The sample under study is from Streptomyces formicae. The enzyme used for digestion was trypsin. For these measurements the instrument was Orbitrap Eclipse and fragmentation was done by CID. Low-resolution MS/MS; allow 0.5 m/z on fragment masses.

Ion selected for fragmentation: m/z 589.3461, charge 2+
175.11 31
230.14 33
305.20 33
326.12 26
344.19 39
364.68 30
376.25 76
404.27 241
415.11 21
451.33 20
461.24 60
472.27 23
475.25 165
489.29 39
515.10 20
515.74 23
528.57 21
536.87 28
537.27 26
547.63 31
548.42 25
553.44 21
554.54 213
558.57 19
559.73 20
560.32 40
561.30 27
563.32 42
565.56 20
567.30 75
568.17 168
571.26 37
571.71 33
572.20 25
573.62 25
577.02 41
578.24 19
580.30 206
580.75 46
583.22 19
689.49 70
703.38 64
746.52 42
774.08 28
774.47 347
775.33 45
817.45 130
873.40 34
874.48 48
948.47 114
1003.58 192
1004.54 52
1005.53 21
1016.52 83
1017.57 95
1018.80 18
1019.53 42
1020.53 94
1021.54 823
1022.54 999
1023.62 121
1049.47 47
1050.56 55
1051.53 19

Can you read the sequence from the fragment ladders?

Precursor m/z = 589.3461, charge = 2+, neutral mass = 1176.678 Da.

With water plus a proton (19.018) as the starting point, the y ladder from the C-terminus reads:
y1 175.11: +156.09 = R
y ion 489.29: +314.18 = a gap that fits Q + W (order open)
y ion 703.38: +214.09 = a gap that fits D + V, or L/I + T (order open)
y ion 774.47: +71.09 = A
Last y -> MH+ (whole peptide): 403.21 = V with the terminal +304.21

Stepping through the b ions from the N-terminus, beginning from a proton (1.007):
b1 404.27: +403.26 = V with the terminal +304.21
b2 475.25: +70.98 = A
b4 689.49: +214.24 = a gap that fits D + V, or L/I + T (order open)
b5 746.52: +57.03 = G
b6 817.45: +70.93 = A
b7 874.48: +57.03 = G
b8 1003.58: +129.10 = E
Step from the last b ion to MH+ less water: 156.09 = R

That gives (+304.21)-VA[214.24]GAGER; these steps do not settle the rest.

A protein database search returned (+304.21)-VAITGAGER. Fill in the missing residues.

Gap 214.24 -> IT (214.132)
The whole peptide comes to 1176.679 Da, against 1176.678 measured.

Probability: 0.99
Explained peaks:
175.11 → y1
489.29 → y5
703.38 → y7
774.47 → y8
404.27 → b1
475.25 → b2
689.49 → b4
746.52 → b5
817.45 → b6
874.48 → b7
1003.58 → b8
344.19 → y3-NH3
415.11 → y4-NH3
472.27 → y5-NH3
376.25 → a1
560.32 → a3
580.30 → parent-H2O++
775.33 → y8 13C
1004.54 → b8 13C